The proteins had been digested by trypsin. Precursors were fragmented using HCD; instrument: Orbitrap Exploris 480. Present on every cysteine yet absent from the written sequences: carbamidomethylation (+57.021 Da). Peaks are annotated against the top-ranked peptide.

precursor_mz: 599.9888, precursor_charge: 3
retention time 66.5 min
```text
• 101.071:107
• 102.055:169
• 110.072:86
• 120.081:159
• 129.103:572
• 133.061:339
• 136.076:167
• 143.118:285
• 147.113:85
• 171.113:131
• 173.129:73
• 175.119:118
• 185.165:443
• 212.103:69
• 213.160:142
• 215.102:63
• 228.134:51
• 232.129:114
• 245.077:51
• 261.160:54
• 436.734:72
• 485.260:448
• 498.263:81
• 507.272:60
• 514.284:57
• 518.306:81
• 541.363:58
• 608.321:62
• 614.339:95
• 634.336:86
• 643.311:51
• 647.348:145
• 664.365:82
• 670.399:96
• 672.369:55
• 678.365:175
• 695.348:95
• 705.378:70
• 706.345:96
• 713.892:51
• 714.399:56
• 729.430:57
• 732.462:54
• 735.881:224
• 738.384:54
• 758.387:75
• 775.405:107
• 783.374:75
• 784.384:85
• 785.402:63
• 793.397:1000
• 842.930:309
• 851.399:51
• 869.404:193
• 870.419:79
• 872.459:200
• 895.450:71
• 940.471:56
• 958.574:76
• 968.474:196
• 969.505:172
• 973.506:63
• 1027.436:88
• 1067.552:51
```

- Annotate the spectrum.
  - 175.119: y1
- 541.363: y4
- 670.399: y5
- 514.284: y8^2+
- 614.339: y10^2+
- 678.365: y11^2+
- 735.881: y12^2+
- 793.397: y13^2+
- 842.930: y14^2+
- 213.160: b2
- 784.384: y13-H2O^2+
- 185.165: a2
- 101.071: Imm-Q
- 102.055: Imm-E

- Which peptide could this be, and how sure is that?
  IVDDQSILEDEPRLR [0.90]